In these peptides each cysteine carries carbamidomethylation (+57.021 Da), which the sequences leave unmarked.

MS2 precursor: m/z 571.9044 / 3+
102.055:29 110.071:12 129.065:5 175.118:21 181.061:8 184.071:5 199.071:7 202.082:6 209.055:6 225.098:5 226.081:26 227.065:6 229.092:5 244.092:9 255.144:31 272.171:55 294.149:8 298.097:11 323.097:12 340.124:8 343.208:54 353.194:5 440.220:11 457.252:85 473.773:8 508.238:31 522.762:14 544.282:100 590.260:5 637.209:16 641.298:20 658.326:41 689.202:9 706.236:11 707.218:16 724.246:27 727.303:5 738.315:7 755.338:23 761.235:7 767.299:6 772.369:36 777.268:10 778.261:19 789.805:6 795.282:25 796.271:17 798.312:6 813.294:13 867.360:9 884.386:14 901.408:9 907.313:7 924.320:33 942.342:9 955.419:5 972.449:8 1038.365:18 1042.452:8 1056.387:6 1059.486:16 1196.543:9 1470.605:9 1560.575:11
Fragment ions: 102.055: a(1), 110.071: imm. H, 175.118: y(1), 184.071: internal-NS-H2O, 202.082: internal-NS, 225.098: internal-HS, 226.081: b(2)-H2O, 227.065: b(2)-NH3, 229.092: internal-NN, 244.092: b(2), 255.144: y(2)-NH3, 272.171: y(2), 298.097: internal-CH, 340.124: b(3)-H2O, 343.208: y(3), 440.220: y(4)-NH3, 457.252: y(4), 544.282: y(5), 590.260: y(11)-NH3 2+, 637.209: b(5)-H2O, 641.298: y(6)-NH3, 658.326: y(6), 724.246: b(6)-H2O, 727.303: y(13)-NH3 2+, 755.338: y(7)-NH3, 772.369: y(7), 795.282: b(7)-H2O, 796.271: b(7)-NH3, 813.294: b(7), 884.386: y(8)-NH3, 901.408: y(8), 924.320: b(8)-H2O, 942.342: b(8), 955.419: y(9)-NH3, 972.449: y(9), 1038.365: b(9)-H2O, 1042.452: y(10)-NH3, 1056.387: b(9), 1059.486: y(10), 1196.543: y(11), 1470.605: y(13)
Suggested sequence: ENNCHSAENNSNAPR, probability 99%
Mods: only the fixed ones
Elemental formula: C64H100N26O28S
Monoisotopic mass: 1712.6921 Da
Share of listed intensity explained: 79%
Cleavages seen: 12 of 14
Order taken from the database: E1-N2, N3-C4

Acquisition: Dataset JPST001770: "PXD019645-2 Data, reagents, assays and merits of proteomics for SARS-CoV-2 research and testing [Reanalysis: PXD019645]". Cleaved with trypsin. The data come from Orbitrap Fusion Lumos.